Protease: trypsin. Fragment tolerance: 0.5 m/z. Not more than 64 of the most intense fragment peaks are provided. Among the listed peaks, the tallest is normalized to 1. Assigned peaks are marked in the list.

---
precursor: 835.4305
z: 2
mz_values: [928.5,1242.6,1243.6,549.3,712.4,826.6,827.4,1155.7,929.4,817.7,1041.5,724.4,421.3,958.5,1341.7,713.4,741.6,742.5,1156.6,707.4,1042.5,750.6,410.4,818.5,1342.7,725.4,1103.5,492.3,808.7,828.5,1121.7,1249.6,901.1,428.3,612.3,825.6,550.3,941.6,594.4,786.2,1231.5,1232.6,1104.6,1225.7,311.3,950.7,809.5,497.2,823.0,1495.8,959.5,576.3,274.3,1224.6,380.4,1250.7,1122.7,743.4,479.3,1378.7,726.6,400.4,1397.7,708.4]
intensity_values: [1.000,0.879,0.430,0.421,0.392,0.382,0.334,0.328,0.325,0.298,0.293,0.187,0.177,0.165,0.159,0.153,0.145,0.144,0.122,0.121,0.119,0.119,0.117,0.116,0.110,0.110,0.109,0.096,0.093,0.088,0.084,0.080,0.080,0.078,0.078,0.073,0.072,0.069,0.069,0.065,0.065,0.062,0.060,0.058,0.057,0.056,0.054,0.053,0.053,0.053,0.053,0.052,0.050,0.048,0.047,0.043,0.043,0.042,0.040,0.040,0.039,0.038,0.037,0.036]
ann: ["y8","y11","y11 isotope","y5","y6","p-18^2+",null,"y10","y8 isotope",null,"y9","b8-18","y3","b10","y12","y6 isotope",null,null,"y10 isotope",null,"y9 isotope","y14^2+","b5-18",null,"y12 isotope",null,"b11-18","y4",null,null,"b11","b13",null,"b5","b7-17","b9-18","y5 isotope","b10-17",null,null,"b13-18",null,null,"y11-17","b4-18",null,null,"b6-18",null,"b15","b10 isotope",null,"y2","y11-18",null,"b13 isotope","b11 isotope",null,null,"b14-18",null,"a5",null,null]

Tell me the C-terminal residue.
It is arginine (R).

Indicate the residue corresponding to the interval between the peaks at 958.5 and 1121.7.
A residue mass of 163.1, that of tyrosine (Y), matches the observed gap of 163.2.

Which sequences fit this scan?
1. VAGTVSNLTDYGAFVR | very strong